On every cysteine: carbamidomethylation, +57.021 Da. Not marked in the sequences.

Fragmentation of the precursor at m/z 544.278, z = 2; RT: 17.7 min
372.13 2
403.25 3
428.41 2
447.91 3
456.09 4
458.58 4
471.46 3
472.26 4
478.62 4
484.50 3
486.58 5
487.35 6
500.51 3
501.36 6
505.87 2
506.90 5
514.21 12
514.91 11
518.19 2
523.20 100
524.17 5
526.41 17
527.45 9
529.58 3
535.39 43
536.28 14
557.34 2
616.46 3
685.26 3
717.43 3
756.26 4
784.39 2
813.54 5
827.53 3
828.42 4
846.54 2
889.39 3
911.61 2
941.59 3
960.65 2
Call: (+43.01)-AQQTNVAGQK (90%)
Elemental formula: C43H74N16O17
Bond coverage: 6 of 9
Observed mass: 1086.541 Da
Order taken from the database: A1-Q3, N5-V6
Annotation: {"prec-H2O²⁺": 535.39, "b(8)": 813.54, "b(4)": 472.26, "y(8)-NH3": 828.42, "b(7)": 756.26, "b(9)": 941.59, "y(8)-H2O": 827.53, "y(7)": 717.43, "y(4)": 403.25, "y(6)": 616.46, "b(6)": 685.26}

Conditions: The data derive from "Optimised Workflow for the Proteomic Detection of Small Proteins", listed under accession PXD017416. In terms of species, the sample is from Bacillus subtilis subsp. subtilis str. 168. Recorded for this sample: strain: 168 trp+; material: cells; extract: Lys-C digest; method: LTQ Orbitrap Elite, CID. The peptide ions were fragmented by CID. MS2 resolution: low (0.5 m/z tolerance).